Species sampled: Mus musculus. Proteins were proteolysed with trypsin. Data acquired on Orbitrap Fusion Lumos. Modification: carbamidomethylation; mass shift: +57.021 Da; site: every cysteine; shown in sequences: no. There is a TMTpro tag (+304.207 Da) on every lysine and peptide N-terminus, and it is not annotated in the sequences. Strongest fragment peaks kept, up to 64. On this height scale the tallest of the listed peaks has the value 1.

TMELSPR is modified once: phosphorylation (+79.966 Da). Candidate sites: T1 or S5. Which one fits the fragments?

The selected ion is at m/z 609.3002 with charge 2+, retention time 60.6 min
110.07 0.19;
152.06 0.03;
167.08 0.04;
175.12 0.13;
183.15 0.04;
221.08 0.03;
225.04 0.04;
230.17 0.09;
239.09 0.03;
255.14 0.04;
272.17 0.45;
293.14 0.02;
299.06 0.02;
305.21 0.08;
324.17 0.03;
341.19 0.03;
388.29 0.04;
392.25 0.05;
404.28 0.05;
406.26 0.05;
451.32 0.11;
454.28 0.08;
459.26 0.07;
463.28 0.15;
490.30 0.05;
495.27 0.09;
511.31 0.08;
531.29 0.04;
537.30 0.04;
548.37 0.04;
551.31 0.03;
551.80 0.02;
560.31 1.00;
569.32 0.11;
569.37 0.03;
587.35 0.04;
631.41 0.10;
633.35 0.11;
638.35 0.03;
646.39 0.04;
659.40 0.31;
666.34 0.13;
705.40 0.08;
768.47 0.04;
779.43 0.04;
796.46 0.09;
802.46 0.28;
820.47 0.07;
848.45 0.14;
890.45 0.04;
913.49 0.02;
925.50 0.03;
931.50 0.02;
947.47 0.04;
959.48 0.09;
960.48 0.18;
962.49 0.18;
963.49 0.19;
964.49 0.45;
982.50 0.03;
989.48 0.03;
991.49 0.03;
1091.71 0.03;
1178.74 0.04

Checked against b1 at 406.26, b2 at 537.30 and b3 at 666.34: S5 fits, no fit for T1. Result: site S5, TMELS(ph)PR.

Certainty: 0.99
Marked peaks:
* 560.31 = precursor-H3PO4 2+
* 272.17 = y2
* 848.45 = b5-H3PO4
* 666.34 = b3
* 175.12 = y1
* 454.28 = y4-H3PO4
* 305.21 = whole tag
* 406.26 = b1
* 537.30 = b2
* 255.14 = y2-NH3
* 779.43 = b4
* 638.35 = a3
* 341.19 = y3-H3PO4